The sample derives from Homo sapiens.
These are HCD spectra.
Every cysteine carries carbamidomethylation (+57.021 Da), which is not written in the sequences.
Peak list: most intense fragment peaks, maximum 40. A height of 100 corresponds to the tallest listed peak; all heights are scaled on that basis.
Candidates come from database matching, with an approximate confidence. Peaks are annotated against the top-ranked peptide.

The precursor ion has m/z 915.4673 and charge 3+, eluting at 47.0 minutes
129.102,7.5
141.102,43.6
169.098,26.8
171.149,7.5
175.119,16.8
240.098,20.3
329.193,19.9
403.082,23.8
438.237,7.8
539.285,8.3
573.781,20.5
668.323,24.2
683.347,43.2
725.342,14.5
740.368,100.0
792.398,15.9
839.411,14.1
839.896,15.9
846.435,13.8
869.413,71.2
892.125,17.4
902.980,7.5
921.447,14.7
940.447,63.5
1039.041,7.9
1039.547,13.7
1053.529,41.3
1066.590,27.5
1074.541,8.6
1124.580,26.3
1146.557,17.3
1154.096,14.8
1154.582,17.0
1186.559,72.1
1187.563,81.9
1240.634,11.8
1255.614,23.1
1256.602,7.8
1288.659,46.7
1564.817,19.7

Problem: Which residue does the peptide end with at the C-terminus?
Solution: Arginine, written R.

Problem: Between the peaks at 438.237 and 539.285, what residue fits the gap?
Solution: The gap comes to 101.048. The residue that fits is threonine (T), residue mass 101.048.

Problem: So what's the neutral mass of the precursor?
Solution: 2743.380 Da, found by subtracting 1.00728 from the m/z and multiplying the difference by 3.

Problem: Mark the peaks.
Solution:
- y1, 175.119
- y3, 329.193
- y7, 683.347
- y8, 740.368
- y9, 869.413
- y10, 940.447
- y11, 1053.529
- y12, 1124.580
- y13, 1255.614
- y16, 1564.817
- y21²⁺, 1039.041
- y23²⁺, 1154.096
- y26²⁺, 1288.659
- b2, 169.098
- b5, 438.237
- b6, 539.285
- b7, 668.323
- b8, 725.342
- b17²⁺, 846.435
- b18²⁺, 902.980
- a2, 141.102
- y21²⁺+i, 1039.547

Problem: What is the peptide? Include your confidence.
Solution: {"APPTATEGPETKPVLMALAEGPGAEGPR": "99%"}